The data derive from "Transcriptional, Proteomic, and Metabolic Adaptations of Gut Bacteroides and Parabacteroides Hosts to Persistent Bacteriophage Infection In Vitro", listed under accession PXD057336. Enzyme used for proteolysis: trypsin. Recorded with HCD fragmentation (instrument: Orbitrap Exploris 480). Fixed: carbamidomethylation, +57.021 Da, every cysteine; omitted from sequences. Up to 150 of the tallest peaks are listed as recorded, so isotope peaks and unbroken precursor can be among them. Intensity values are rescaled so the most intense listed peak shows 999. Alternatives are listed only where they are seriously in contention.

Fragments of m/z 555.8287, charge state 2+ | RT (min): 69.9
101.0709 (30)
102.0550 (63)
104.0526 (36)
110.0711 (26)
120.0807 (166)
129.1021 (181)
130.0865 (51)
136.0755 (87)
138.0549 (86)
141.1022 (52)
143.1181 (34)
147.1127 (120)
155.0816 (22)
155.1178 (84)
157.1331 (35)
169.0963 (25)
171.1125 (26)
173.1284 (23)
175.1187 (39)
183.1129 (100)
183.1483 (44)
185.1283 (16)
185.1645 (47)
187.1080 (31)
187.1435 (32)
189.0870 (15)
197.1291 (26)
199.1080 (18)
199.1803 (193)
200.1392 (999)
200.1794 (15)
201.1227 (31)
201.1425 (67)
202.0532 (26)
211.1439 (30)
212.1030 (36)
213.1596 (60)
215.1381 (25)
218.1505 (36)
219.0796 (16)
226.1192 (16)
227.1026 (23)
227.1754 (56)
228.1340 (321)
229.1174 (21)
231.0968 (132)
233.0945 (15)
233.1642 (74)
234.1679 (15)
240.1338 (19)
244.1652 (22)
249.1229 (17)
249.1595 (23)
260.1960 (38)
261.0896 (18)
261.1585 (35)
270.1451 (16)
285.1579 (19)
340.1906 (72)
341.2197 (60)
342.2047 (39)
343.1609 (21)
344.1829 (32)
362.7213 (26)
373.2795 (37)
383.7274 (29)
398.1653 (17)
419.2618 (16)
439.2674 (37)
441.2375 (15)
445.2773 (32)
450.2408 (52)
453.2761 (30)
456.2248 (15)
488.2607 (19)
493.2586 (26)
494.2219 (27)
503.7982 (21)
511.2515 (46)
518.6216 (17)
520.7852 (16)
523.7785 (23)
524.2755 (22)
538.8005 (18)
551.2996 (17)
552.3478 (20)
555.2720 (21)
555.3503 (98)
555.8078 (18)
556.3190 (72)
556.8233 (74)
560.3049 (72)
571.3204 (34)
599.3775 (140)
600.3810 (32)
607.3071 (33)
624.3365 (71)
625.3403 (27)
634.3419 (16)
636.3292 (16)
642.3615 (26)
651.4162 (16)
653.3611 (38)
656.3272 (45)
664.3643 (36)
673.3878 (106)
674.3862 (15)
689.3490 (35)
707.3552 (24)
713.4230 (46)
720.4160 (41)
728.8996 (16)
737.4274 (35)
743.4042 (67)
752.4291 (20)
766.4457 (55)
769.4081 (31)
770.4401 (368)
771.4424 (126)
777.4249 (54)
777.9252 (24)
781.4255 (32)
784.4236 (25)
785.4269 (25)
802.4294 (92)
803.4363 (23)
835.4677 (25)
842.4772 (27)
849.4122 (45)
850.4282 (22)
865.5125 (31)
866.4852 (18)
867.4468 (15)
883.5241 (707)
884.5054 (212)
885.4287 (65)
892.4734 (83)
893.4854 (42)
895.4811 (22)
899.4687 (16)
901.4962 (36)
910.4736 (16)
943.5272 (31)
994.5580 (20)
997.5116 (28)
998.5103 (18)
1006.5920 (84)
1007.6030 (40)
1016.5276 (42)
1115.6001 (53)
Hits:
- NILGNPELLK 0.99
Mods: none | Chemical formula: C50H87N13O15 | Bond coverage: 7 of 9 | Precursor neutral mass: 1109.643 Da | Order not fixed by the main ion series: N1-I2, P6-E7
Matched peaks:
147.1127: y1
260.1960: y2
373.2795: y3
599.3775: y5
713.4230: y6
770.4401: y7
883.5241: y8
228.1340: b2
341.2197: b3
129.1021: y1-H2O
130.0865: y1-NH3
752.4291: y7-H2O
865.5125: y8-H2O
866.4852: y8-NH3
200.1392: a2
143.1181: internal LG-CO
171.1125: internal LG
199.1080: internal PE-CO
199.1803: internal IL-CO
212.1030: internal NP
227.1026: internal PE
227.1754: internal IL
285.1579: internal LGN
398.1653: internal GNPE
102.0550: imm. E
201.1425: a2 isotope
600.3810: y5 isotope
771.4424: y7 isotope
Probably co-isolated: LPNKVVDVEIDNLAK [z=3] - b2 211.1439, y2 218.1505, y4 445.2773, b5 552.3478, y5 560.3049, b6 651.4162, y6 673.3878, b7 766.4457, y7 802.4294, y8 901.4962, b9 994.5580, y9 1016.5276, y10 1115.6001